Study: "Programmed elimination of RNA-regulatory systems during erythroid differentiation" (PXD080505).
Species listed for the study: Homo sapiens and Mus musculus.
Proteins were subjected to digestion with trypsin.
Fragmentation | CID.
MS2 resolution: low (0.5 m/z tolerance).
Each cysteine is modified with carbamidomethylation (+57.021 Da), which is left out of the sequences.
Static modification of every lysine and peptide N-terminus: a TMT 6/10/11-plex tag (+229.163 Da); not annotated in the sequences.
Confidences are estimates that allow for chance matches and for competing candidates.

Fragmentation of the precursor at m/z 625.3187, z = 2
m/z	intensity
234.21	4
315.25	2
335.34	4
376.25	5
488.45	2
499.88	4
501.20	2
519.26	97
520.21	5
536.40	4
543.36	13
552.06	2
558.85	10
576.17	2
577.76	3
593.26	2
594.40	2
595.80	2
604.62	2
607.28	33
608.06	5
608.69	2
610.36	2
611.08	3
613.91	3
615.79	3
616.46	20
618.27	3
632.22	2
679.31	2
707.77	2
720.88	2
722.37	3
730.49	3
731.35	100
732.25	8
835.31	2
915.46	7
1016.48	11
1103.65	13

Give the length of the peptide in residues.
It has 9 residues.

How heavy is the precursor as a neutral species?
First m/z − 1.00728, then × 2: 1248.623 Da.

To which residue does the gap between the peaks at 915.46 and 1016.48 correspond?
The difference is 101.02, which corresponds to threonine (T), residue mass 101.05.

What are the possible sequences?
EQMLPSTSQ (firm, 98%)

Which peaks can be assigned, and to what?
234.21 -> y(2); 335.34 -> y(3); 519.26 -> y(5); 618.27 -> b(3); 731.35 -> b(4); 915.46 -> b(6); 1016.48 -> b(7); 1103.65 -> b(8); 501.20 -> y(5)-H2O; 616.46 -> parent-H2O(2+); 520.21 -> y(5) M+1; 732.25 -> b(4) M+1

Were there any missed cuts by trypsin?
Zero missed sites.

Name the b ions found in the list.
b3, b4, b6, b7 and b8.